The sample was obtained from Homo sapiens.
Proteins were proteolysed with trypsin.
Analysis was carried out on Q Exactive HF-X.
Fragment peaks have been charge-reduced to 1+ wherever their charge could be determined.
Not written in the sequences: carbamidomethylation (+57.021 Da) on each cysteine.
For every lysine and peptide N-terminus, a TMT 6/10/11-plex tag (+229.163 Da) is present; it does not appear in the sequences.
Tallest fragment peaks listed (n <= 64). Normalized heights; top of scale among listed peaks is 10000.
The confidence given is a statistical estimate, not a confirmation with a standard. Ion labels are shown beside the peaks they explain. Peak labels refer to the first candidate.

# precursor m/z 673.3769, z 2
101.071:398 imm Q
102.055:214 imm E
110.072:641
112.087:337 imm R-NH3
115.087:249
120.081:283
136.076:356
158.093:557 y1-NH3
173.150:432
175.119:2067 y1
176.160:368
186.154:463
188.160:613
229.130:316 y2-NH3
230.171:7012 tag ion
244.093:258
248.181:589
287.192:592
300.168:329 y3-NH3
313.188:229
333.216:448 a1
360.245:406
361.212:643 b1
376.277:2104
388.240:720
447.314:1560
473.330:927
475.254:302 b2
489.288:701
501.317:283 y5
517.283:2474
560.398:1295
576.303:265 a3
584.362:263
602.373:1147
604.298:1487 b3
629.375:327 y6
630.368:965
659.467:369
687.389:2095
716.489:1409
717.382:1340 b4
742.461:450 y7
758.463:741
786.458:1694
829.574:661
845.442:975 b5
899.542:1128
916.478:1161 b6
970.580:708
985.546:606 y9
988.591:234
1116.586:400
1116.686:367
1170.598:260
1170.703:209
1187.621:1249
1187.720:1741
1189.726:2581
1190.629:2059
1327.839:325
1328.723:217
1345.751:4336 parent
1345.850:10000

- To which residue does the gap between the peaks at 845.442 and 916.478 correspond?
  gap=71.036; residue=alanine (A); residue mass=71.037

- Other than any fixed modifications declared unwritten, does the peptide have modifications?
  Negative.

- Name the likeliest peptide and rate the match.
  MNEIQAIAAR
Probability: 99%

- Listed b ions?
  b1, b2, b3, b4, b5 and b6.